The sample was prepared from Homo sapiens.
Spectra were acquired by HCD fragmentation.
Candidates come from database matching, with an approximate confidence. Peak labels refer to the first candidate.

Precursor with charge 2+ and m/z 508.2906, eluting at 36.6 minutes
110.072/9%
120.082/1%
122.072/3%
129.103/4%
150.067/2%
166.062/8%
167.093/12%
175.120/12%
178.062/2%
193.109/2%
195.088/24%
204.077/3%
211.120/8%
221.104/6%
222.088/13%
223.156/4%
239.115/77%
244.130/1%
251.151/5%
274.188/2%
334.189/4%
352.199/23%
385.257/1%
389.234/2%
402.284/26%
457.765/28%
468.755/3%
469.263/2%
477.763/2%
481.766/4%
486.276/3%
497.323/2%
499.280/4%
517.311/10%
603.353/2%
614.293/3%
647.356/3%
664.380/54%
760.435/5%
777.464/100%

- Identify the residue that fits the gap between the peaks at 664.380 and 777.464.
  Delta = 113.084; match: leucine or isoleucine (L/I) (residue mass 113.084).

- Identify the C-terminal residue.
  Arginine (R).

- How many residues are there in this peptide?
  Length: 8 residues.

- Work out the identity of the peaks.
  175.12 [y1] | 274.19 [y2] | 402.28 [y3] | 517.31 [y4] | 664.38 [y5] | 777.46 [y6] | 389.23 [y6(2+)] | 457.77 [y7(2+)] | 239.12 [b2] | 352.20 [b3] | 614.29 [b5] | 385.26 [y3-NH3] | 647.36 [y5-NH3] | 760.44 [y6-NH3] | 221.10 [b2-H2O] | 334.19 [b3-H2O] | 211.12 [a2] | 499.28 [prec-H2O(2+)] | 223.16 [int HL-CO] | 244.13 [int DK] | 251.15 [int HL] | 110.07 [imm(H)] | 120.08 [imm(F)]

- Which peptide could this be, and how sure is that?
  #1 THLFDKVR: firm

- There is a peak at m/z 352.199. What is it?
  You are looking at b3 at m/z 352.199, which corresponds to the first 3 residues (THL), charge 1+.